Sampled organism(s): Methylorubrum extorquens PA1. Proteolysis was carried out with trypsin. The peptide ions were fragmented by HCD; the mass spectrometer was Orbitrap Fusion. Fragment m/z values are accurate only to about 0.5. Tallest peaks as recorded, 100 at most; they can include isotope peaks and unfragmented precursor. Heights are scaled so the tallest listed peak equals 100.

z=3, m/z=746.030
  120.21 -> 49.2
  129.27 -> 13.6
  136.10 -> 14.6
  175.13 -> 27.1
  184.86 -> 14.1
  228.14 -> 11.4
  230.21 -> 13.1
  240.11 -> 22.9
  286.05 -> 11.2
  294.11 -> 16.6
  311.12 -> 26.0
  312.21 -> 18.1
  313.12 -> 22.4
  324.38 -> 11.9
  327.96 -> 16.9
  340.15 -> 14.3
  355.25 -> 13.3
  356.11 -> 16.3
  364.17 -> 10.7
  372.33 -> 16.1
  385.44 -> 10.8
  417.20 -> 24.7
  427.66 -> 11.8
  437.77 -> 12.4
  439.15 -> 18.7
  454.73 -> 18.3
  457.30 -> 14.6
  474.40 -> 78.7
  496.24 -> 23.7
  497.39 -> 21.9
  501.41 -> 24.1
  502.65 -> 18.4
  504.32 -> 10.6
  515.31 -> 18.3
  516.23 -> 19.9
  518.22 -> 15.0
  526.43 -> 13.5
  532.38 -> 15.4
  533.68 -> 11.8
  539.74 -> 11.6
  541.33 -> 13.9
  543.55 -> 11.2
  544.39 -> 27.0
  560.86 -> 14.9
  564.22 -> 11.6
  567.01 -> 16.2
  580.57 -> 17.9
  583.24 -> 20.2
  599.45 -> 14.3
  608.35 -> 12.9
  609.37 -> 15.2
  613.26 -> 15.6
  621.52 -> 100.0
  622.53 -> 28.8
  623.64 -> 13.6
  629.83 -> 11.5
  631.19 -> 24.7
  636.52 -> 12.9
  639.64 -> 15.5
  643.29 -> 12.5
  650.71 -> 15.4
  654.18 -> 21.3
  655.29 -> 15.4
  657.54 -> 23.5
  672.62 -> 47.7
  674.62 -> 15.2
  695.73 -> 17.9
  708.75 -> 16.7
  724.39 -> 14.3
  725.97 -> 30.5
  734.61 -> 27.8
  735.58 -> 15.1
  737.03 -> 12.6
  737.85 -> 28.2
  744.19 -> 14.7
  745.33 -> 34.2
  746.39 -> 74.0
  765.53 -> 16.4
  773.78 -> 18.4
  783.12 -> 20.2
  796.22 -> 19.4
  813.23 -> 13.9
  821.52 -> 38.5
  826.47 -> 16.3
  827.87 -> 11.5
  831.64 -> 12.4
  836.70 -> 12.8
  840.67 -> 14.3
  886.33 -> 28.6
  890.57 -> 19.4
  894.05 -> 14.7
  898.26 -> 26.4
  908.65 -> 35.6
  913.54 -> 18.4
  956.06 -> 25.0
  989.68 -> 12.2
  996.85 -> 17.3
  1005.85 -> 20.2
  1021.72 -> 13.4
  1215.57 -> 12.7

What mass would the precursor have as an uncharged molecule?
2235.068 Da, found by subtracting 1.00728 from the m/z and multiplying the difference by 3.

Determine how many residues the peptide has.
23 residues long.

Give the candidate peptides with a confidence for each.
EQAQSQPAGGGGFLSSIFGGGQR
Confidence in the match: 99%
Other candidates: none found

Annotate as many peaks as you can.
* 175.13 = y1
* 417.20 = y4
* 474.40 = y5
* 621.52 = y6
* 821.52 = y8
* 908.65 = y9
* 1021.72 = y10
* 783.12 = y17²⁺
* 457.30 = b4
* 544.39 = b5
* 672.62 = b6
* 840.67 = b8
* 1215.57 = b13
* 608.35 = b13²⁺
* 708.75 = b15²⁺
* 230.21 = a2
* 734.61 = y7 or y16²⁺
* 890.57 = y19²⁺ or y9-H2O
* 120.21 = F immonium
* 622.53 = y6 isotope

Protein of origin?
DUF2076 domain-containing protein (KEC54_16100, A0AAX3WA10), residues 69 to 91 (not unique: other genes encoding it, 2).

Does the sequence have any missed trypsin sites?
The peptide contains none.

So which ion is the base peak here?
m/z 621.52 is identified as y6, representing the last 6 residues (FGGGQR), charge 1+.

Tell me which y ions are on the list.
y1, y4, y5, y6, y8, y9, y10 and y17.